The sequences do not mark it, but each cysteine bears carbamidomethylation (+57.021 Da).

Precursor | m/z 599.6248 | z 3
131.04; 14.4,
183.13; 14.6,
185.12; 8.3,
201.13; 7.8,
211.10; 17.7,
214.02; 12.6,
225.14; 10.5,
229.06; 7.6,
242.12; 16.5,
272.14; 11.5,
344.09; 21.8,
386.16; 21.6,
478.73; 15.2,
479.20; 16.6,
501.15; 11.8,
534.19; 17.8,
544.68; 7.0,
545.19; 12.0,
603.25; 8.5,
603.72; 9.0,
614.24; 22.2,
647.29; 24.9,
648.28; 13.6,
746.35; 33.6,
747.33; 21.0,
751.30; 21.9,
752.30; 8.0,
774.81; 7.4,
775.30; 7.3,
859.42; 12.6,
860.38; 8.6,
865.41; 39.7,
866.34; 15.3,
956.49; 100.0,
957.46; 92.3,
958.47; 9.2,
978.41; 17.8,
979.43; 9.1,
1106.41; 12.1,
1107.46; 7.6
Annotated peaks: 272.14 (y2+); 386.16 (y3+); 478.73 (y12+++); 501.15 (y4+); 544.68 (y9-H2O++); 603.72 (y10++); 614.24 (y5+); 751.30 (y6+); 752.30 (y6+ M+1); 774.81 (y13++); 865.41 (y7+); 866.34 (y7+ M+1); 978.41 (y8+); 979.43 (y8+ M+1); 1106.41 (y9+); 1107.46 (y9+ M+1)
Likeliest peptide: TM[+15.9949]DLDVQINHLDNPR 99%
Monoisotopic mass: 1795.8523 Da
Precursor mass error: +0.2 ppm
Share of listed intensity explained: 32%
Bond coverage: 11 of 14
From protein: UDP-sulfoquinovose synthase (Tery_0398, Q119G0)
Taxon: Trichodesmium erythraeum
Neutral mass: 1795.853 Da

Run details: The origin of the sample is Trichodesmium erythraeum IMS101. Sample conditions: strain: IMS101. The peptides result from digestion with trypsin. Data were collected on Orbitrap Fusion. Fragment m/z values are accurate only to about 0.5.